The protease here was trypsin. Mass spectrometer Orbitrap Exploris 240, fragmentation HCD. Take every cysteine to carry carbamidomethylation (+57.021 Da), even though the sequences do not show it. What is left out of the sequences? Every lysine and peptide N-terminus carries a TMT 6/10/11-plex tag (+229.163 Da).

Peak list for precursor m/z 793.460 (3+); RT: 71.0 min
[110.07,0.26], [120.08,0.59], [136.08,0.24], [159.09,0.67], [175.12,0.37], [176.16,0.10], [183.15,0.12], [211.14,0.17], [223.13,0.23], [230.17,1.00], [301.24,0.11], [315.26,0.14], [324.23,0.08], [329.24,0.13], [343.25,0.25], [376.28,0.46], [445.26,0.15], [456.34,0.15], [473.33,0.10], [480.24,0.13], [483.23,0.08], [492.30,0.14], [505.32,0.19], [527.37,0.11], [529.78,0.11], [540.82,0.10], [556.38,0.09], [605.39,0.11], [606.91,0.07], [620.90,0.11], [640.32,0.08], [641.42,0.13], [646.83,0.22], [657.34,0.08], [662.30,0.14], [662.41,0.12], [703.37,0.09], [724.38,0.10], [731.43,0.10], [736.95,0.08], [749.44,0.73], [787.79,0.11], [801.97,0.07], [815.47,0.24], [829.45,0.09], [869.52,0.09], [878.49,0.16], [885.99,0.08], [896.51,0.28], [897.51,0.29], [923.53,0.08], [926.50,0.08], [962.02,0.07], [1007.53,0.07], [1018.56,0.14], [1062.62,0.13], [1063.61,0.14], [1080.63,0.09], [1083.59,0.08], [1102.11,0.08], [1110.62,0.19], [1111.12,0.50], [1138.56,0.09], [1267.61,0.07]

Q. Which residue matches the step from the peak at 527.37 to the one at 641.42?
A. It works out to 114.05, which fits asparagine (N) (residue mass 114.04).

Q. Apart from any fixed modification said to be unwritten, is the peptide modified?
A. No modifications to list.

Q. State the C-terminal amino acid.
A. Lysine (K).

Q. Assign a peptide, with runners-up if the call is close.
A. LLANLKEMEEPFEK
How sure: very high

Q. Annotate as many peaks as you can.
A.
imm. F 120.08
tag ion 230.17
a1 315.26
b1 343.25
y1 376.28
b2 456.34
y2 505.32
b3 527.37
b6(2+) 556.38
b7(2+) 620.90
b4 641.42
y4-18 731.43
y4 749.44
p-17(3+) 787.79
b10(2+) 815.47
y5 878.49
y11(2+) 926.50
y12(2+) 962.02
y6 1007.53
y13(2+) 1018.56
y7 1138.56
y8 1267.61
Looks chimeric with: VYIGSFWSQPLLVPDNRR [z=3] - y1 175.12, y3 445.26, b2 492.30, b3 605.39, y5 657.34, b4 662.41, b6 896.51